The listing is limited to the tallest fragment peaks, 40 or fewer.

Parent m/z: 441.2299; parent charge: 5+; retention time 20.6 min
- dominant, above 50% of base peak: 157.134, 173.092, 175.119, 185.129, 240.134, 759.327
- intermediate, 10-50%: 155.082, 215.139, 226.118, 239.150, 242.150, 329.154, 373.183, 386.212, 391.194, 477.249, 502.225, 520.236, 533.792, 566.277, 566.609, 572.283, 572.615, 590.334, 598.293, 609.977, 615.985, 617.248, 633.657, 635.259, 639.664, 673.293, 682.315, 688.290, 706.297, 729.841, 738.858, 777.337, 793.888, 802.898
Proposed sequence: LATALQKLEEAEKAADESER
Posterior probability: 99%
Modifications: none
Elemental formula: C92H156N26O36
Precursor error: -2.0 ppm
Intensity explained: 69%
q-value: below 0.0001
Stretches of unproven order: L1-A2, L5-Q6, E9-K13
Matched peaks:
175.119	y1+
391.194	y3+
520.236	y4+
635.259	y5+
706.297	y6+
777.337	y7+
682.315	y12++
738.858	y13++
802.898	y14++
615.985	y16+++
639.664	y17+++
185.129	b2+
633.657	b18+++
373.183	y3-H2O+
502.225	y4-H2O+
617.248	y5-H2O+
688.290	y6-H2O+
759.327	y7-H2O+
673.293	y12-H2O++
729.841	y13-H2O++
793.888	y14-H2O++
157.134	a2+
155.082	AT-H2O internal
173.092	AT internal
242.150	LQ internal

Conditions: Sampled organism(s): Homo sapiens. The sample: material: cell-derived xenograft tumor; extract: HA-agarose immunoprecipitate, tryptic digest. The enzyme used for digestion was trypsin. Data were collected with HCD fragmentation on Q Exactive HF.